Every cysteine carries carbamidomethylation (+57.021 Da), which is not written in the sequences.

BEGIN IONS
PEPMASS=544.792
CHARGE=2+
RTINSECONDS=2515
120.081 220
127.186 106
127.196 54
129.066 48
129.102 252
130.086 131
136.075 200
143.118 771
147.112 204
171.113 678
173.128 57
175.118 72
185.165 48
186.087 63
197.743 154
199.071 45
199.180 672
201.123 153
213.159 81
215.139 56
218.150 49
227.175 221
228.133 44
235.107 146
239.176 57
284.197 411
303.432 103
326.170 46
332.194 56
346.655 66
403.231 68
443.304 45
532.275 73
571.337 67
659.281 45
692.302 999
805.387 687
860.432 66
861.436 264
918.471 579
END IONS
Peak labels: y1 147.112; y2 218.150; y3 332.194; y4 403.231; y5 532.275; y6 692.302; y6++ 346.655; y7 805.387; y8 918.471; b2 171.113; b3 284.197; y1-H2O 129.102; y1-NH3 130.086; y2-NH3 201.123; a2 143.118; VL-CO internal 185.165; AN internal 186.087; LL-CO internal 199.180; VL internal 213.159; LL internal 227.175
First choice: AVLLCEANAK (prob. 99%)
Matched intensity: 77%
Bonds covered: 8 of 9
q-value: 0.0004

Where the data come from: Protease: trypsin. Fragmentation by HCD.